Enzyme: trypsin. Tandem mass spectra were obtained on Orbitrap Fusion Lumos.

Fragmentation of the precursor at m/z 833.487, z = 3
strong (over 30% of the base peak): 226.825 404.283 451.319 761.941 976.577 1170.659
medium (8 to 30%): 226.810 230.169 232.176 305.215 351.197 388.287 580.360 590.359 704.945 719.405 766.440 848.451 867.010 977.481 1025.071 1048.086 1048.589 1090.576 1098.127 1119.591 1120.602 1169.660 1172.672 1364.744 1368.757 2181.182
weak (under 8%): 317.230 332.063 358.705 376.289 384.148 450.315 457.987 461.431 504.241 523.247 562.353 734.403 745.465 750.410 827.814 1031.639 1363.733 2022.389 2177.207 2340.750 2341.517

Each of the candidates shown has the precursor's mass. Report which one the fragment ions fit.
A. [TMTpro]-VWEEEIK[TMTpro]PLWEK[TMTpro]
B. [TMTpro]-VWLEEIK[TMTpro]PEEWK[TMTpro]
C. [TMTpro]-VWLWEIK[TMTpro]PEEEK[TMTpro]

It is A, [TMTpro]-VWEEEIK[TMTpro]PLWEK[TMTpro]. The counts of b and y ions that match are 14 for A, 6 for B and 5 for C.

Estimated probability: 99%
Assigned peaks:
mz,ion
305.215,whole tag
376.289,a1
404.283,b1
451.319,y1
562.353,y2-H2O
580.360,y2
590.359,b2
704.945,y6 2+
719.405,b3
761.941,b7 2+
766.440,y3
827.814,precursor-NH3 3+
848.451,b4
867.010,b9 2+
976.577,y5
977.481,b5
1048.086,y11 2+
1048.589,y11 2+ 13C
1090.576,b6